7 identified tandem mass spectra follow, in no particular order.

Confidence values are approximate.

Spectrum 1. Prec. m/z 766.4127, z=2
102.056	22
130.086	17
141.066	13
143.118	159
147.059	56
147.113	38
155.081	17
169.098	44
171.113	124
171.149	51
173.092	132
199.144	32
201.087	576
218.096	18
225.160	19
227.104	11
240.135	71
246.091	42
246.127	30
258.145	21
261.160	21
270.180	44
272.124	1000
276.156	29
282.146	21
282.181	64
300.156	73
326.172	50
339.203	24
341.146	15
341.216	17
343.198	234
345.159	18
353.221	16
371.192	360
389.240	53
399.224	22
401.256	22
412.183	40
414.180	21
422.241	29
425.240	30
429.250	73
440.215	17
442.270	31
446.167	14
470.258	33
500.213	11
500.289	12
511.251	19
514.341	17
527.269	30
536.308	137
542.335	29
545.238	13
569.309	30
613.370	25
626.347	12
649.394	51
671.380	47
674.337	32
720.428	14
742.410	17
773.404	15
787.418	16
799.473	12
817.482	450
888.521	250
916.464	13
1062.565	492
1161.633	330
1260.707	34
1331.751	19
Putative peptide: AEAVVC[+71.0371]APALFLEK
Confidence: 0.90
Alternative assignments: n/a
Fragment ions: y1+ (147.113), y2+ (276.156), y3+ (389.240), y4+ (536.308), y5+ (649.394), y6+ (720.428), y7+ (817.482), y8+ (888.521), y9+ (1062.565), y10+ (1161.633), y11+ (1260.707), y12+ (1331.751), b2+ (201.087), b3+ (272.124), b4+ (371.192), b5+ (470.258), y1-NH3+ (130.086), y2-H2O+ (258.145), y7-H2O+ (799.473), a2+ (173.092), a4+ (343.198), int(AV-CO) (143.118), int(AP) (169.098), int(AV) (171.113), int(VV-CO) (171.149), int(VV) (199.144), int(C[+71.0371]A-CO) (218.096), int(APA) (240.135), int(C[+71.0371]A) (246.091), int(LF) (261.160), int(AVV) (270.180), int(EAV-H2O) (282.146), int(PAL) (282.181), int(EAV) (300.156), int(VC[+71.0371]A) (345.159), int(APAL) (353.221), int(EAVV) (399.224), int(C[+71.0371]APA) (414.180), int(PALF) (429.250), int(PALFL) (542.335), int(PALFLE) (671.380), imm. E (102.056)

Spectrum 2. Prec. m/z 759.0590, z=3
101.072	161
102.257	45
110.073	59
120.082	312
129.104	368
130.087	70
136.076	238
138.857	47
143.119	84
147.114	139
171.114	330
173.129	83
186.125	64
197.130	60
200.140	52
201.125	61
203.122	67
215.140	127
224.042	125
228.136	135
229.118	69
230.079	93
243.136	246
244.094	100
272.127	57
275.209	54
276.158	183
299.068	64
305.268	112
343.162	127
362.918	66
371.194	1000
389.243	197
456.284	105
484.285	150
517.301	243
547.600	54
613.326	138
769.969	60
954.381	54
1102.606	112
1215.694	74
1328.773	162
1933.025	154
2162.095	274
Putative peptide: LGGDDFDQVIIDHLVSEFKK
Confidence: 0.99
Alternative assignments: n/a
Fragment ions: y1+ (147.114), y2+ (275.209), y9+ (1102.606), y10+ (1215.694), y11+ (1328.773), y16+ (1933.025), y19+ (2162.095), b2+ (171.114), b3+ (228.136), b4+ (343.162), y1-H2O+ (129.104), y1-NH3+ (130.087), a2+ (143.119), a3+ (200.140), int(GGD) (230.079), imm. Q (101.072), imm. H (110.073), imm. F (120.082)

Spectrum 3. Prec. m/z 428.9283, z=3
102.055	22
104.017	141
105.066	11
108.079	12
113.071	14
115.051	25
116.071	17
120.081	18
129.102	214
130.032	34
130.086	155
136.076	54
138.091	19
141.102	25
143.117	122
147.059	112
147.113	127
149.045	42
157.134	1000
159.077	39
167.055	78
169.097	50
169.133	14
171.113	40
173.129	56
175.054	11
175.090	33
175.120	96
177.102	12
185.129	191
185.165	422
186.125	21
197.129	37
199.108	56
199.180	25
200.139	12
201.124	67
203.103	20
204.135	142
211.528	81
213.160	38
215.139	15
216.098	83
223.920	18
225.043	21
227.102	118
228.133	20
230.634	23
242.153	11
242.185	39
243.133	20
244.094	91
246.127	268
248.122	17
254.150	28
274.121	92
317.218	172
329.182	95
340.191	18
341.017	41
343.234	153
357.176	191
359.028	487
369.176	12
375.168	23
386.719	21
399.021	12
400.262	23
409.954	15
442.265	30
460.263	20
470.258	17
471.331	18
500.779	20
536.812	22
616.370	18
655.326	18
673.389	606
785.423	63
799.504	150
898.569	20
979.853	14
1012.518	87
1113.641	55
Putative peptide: LVC[+71.0371]VTNLKPVK
Confidence: 0.90
Alternative assignments: n/a
Fragment ions: y1+ (147.113), y3+ (343.234), y4+ (471.331), y7+ (799.504), y8+ (898.569), y9++ (536.812), b2+ (213.160), y1-H2O+ (129.102), y1-NH3+ (130.086), a2+ (185.165)

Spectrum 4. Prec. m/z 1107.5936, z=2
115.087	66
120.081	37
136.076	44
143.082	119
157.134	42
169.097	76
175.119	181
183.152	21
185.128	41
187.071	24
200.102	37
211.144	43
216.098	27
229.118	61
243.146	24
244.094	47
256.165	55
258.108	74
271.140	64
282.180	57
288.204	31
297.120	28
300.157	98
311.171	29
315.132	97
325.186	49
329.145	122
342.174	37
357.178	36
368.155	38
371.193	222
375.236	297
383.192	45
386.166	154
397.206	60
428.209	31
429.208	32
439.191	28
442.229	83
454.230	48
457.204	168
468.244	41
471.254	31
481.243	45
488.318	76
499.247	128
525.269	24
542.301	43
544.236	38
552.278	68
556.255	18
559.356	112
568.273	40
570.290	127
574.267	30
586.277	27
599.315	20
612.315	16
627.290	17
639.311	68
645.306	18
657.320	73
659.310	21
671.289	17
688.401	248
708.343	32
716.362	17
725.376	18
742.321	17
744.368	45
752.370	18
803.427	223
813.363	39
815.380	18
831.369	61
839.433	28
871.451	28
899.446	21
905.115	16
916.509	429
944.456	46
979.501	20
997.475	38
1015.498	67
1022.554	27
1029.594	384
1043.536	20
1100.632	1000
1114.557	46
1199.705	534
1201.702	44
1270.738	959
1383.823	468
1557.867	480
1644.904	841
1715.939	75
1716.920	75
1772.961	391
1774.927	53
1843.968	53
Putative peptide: AALDAGASC[+71.0371]LAVAILDEAISLR
Confidence: 0.90
Alternative assignments: n/a
Fragment ions: y1+ (175.119), y2+ (288.204), y3+ (375.236), y4+ (488.318), y5+ (559.356), y6+ (688.401), y7+ (803.427), y8+ (916.509), y9+ (1029.594), y10+ (1100.632), y11+ (1199.705), y12+ (1270.738), y13+ (1383.823), y14+ (1557.867), y15+ (1644.904), y16+ (1715.939), y17+ (1772.961), b2+ (143.082), b3+ (256.165), b4+ (371.193), b5+ (442.229), b6+ (499.247), b7+ (570.290), b8+ (657.320), b9+ (831.369), b10+ (944.456), b11+ (1015.498), b12+ (1114.557), b6-H2O+ (481.243), b7-H2O+ (552.278), b8-H2O+ (639.311), b9-H2O+ (813.363), b11-H2O+ (997.475), a2+ (115.087), a6+ (471.254), int(AL-CO) (157.134), int(AL) (185.128), int(DA) (187.071), int(AGA) (200.102), int(GAS) (216.098), int(LD) (229.118), int(DAG) (244.094), int(ALD) (300.157), int(DAGA) (315.132), int(LDAG) (357.178)

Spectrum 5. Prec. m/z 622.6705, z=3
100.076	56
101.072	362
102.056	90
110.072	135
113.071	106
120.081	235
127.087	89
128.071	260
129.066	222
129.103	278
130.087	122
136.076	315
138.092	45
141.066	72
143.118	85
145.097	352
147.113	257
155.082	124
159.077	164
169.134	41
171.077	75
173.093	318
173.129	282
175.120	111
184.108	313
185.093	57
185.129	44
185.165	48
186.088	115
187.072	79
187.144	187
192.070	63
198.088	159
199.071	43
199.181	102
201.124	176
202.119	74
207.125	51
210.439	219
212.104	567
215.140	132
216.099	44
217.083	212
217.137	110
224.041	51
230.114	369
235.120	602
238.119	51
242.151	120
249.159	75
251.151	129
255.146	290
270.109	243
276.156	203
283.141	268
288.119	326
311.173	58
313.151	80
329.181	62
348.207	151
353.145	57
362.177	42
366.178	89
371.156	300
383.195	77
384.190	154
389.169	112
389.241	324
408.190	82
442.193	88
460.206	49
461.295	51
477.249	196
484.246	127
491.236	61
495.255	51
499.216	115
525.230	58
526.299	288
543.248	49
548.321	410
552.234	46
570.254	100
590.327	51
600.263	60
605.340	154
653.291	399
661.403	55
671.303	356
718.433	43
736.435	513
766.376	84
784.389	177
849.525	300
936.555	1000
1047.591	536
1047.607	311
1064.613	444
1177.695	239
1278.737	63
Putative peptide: AGTATDATIQSLLPHLEK
Confidence: 0.99
Alternative assignments: n/a
Fragment ions: y1+ (147.113), y2+ (276.156), y3+ (389.241), y4+ (526.299), y6+ (736.435), y7+ (849.525), y8+ (936.555), y9+ (1064.613), y10+ (1177.695), y11+ (1278.737), b2+ (129.066), b3+ (230.114), y1-H2O+ (129.103), y1-NH3+ (130.087), y5-H2O+ (605.340), y6-H2O+ (718.433), y9-NH3+ (1047.591), b3-H2O+ (212.104), b4-H2O+ (283.141), b5-H2O+ (384.190), b6-H2O+ (499.216), b7-H2O+ (570.254), b8-H2O+ (671.303), b9-H2O+ (784.389), a2+ (101.072), a3+ (202.119), int(GT-H2O) (141.066), int(TA-CO) (145.097), int(TA-H2O) (155.082), int(GT) (159.077), int(TA) (173.093), int(SL-CO) (173.129), int(DA) (187.072), int(TI-CO) (187.144), int(QS-H2O) (198.088), int(TD-H2O) (199.071), int(SL) (201.124), int(PH-CO) (207.125), int(TI) (215.140), int(QS) (216.099), int(TD) (217.083), int(PH) (235.120), int(IQ) (242.151), int(HL) (251.151), int(ATD-H2O) (270.109), int(ATD) (288.119), int(IQS-H2O) (311.173), int(IQS) (329.181), int(LPH) (348.207), int(TATD) (389.169), int(PHLE) (477.249), imm. E (102.056), imm. H (110.072)

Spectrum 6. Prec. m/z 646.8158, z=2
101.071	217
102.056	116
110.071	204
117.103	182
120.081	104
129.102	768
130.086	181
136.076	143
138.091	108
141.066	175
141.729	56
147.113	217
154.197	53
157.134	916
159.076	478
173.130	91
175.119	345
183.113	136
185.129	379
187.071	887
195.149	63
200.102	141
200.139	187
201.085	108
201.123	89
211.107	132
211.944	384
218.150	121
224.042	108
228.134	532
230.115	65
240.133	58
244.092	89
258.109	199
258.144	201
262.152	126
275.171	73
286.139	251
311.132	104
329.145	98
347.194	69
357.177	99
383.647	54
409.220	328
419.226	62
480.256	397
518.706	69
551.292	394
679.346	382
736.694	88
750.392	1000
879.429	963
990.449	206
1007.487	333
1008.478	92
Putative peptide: GEVQEAQAAFSR
Confidence: 0.99
Alternative assignments: n/a
Fragment ions: y1+ (175.119), y2+ (262.152), y3+ (409.220), y4+ (480.256), y5+ (551.292), y6+ (679.346), y7+ (750.392), y8+ (879.429), y9+ (1007.487), b2+ (187.071), b3+ (286.139), a2+ (159.076), a3+ (258.144), int(AQ) (200.102), int(VQ-CO) (200.139), int(EA) (201.085), int(VQ) (228.134), int(QE-CO) (230.115), int(QE) (258.109), int(QEA-H2O) (311.132), int(QEA) (329.145), int(EVQ) (357.177), imm. Q (101.071), imm. E (102.056), imm. F (120.081)

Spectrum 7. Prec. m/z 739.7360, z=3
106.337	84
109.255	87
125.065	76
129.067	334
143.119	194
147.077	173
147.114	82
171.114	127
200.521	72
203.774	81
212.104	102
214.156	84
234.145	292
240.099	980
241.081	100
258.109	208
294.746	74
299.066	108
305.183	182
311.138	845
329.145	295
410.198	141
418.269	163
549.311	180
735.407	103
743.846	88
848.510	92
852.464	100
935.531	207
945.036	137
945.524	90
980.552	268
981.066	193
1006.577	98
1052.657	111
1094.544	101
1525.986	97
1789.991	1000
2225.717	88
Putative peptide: EQAVSALREQVASLSVMIASK
Confidence: 0.99
Alternative assignments: n/a
Fragment ions: y1+ (147.114), y2+ (234.145), y3+ (305.183), y4+ (418.269), y5+ (549.311), y7+ (735.407), y9+ (935.531), y10+ (1006.577), y17+ (1789.991), y18++ (945.036), y19++ (980.552), b2+ (258.109), b3+ (329.145), b2-H2O+ (240.099), b2-NH3+ (241.081), b3-H2O+ (311.138), b4-H2O+ (410.198), b10-H2O+ (1094.544), int(AV-CO) (143.119), int(AV) (171.114)

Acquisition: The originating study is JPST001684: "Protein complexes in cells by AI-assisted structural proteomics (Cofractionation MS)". Sample source (organism): Bacillus subtilis subsp. subtilis str. 168. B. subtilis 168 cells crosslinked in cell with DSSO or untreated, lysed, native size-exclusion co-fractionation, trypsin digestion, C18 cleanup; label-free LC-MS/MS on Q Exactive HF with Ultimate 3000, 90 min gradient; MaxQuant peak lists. Peptides were produced with trypsin as the protease.